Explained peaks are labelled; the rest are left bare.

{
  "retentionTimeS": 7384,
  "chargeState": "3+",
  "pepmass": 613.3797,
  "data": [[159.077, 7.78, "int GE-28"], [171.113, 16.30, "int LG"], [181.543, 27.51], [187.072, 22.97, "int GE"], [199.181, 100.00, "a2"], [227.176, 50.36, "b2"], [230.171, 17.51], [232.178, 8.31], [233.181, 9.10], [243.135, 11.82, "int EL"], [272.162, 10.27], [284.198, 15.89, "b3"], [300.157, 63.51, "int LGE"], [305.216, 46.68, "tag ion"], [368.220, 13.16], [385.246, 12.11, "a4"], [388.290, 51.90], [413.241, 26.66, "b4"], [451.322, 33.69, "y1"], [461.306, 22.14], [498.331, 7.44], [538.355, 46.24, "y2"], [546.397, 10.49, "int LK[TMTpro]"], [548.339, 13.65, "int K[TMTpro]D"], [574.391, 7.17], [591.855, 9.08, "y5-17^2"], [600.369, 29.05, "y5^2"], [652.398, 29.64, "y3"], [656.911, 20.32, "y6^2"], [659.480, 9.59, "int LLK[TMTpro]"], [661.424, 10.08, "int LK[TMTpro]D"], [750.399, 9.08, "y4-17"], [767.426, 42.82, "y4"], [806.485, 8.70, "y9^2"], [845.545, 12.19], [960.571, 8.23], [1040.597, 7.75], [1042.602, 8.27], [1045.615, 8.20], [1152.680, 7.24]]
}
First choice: LLGELLK[TMTpro]DNSK[TMTpro]
ID confidence: 99%
Other possibilities: none close
Mods: a TMTpro tag on K7 and a TMTpro tag on K11
Formula: C70[13C]14H146N16[15N]4O24
Precursor error: +0.2 ppm
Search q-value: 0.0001
Source protein: Transaldolase (Taldo1, Q93092)
Protein positions: 259-269
Taxon: Mus musculus
Observed mass: 1837.117 Da
Order not shown by the fragments: none

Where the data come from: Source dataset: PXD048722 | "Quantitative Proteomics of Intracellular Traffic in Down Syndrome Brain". organism=Mus musculus. Conditions of this sample: strain: Ts65Dn x B6C3F1 offspring; material: cerebral cortex synaptic fraction; extract: Triton-insoluble synaptic fraction. Protein digestion was performed with trypsin. These spectra were measured on Orbitrap Fusion.